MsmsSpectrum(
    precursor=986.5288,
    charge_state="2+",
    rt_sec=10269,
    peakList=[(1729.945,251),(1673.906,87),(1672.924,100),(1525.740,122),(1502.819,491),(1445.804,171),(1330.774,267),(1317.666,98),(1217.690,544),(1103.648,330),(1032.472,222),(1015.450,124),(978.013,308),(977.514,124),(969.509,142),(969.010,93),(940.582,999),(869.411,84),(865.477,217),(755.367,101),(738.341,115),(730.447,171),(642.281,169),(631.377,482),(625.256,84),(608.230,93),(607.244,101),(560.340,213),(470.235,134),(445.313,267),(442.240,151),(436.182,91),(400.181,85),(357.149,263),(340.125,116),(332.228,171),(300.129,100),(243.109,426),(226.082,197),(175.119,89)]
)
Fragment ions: y2+ +K[Carbamidomethyl]K 332.228; y3+ +L 445.313; y4+ +D 560.340; y5+ +A 631.377; y6+ +V 730.447; y8+ +PL 940.582; y9+ +Y 1103.648; y10+ +N 1217.690; y11+ +I 1330.774; y12+ +D 1445.804; y13+ +G 1502.819; y15+ +GL 1672.924; y16+ +G 1729.945; y16++ 865.477; b2+ +NQ 243.109; b3+ +G 300.129; b4+ +G 357.149; b5+ +L 470.235; b7+ +GD 642.281; b8+ +I 755.367; b9+ +N 869.411; b10+ +Y 1032.472; b2-NH3+ 226.082; b4-NH3+ 340.125; b7-NH3+ 625.256; b8-NH3+ 738.341; b10-NH3+ 1015.450; a5+ 442.240; precursor-H2O++ 977.514; precursor-NH3++ 978.013; internal GDIN 400.181
Matches:
1) NQGGLGDINYPLVADLK[Carbamidomethyl]K (confidence 75%)
2) something else (confidence 25%)

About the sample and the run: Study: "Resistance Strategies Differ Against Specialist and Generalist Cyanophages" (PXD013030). Experimental condition: organism: Synechococcus; treatment: uninfected. Protein digestion was performed with trypsin. Acquisition: HCD on Q Exactive.